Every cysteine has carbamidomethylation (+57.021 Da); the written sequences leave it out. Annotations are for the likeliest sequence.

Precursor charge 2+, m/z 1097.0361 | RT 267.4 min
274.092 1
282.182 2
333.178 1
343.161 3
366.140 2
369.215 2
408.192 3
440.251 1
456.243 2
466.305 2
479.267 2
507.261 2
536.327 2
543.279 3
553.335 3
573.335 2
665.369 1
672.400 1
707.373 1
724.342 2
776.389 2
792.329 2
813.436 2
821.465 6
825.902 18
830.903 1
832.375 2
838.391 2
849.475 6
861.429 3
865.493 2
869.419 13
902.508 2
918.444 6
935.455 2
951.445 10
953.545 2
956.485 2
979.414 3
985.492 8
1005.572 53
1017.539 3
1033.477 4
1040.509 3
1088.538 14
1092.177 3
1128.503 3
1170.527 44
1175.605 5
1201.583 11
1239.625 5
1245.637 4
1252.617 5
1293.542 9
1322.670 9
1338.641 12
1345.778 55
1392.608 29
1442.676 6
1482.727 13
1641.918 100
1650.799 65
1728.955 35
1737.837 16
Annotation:
- y5, 573.335
- y6 +V, 672.400
- y8 +TE, 902.508
- y10 +CL, 1175.605
- y11 +F, 1322.670
- y12 +C, 1482.727
- y14 +PA, 1650.799
- y14^2, 825.902
- y15 +S, 1737.837
- y15^2, 869.419
- b4, 343.161
- b5 +L, 456.243
- b6 +S, 543.279
- b13, 1392.608
- precursor-17^2, 1088.538
- int ALSP, 369.215
Sequences that fit:
  DVGALSPACFCLTEVLQNAK (98%)
Formula: C94H153N25O31S2; Matched intensity: 31%; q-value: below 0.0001; Organism: Toxoplasma gondii; Precursor neutral mass: 2192.058 Da; Residues the ladder does not order: D1-A4, P7-A8, C11-L12, L16-K20
Further peaks fit a co-eluting peptide: YPFVSIEDPFDQDDFHSYAQLTNEVGEK, charge 3, m/z 1097.51; its peaks: y3 333.178, b3 408.192, b4 507.261, b6 707.373, b8 951.445

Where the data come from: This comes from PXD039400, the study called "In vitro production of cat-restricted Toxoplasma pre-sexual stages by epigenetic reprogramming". Species listed for the study: Homo sapiens and Toxoplasma gondii RH. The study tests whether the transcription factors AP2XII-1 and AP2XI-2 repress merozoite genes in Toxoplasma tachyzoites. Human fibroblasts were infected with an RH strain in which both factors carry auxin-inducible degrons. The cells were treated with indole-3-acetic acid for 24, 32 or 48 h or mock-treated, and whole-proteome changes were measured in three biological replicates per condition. The sample: strain: RH AP2XII-1 mAID / AP2XI-2 mAID; material: infected human foreskin fibroblast cells; genotype: AP2XII-1 and AP2XI-2 conditional double knockdown (auxin-inducible degron); treatment: indole-3-acetic acid (AP2 depletion); time: 48 h; medium: DMEM with 10% fetal bovine serum. The protease here was trypsin. The mass spectrometer was Q Exactive HF.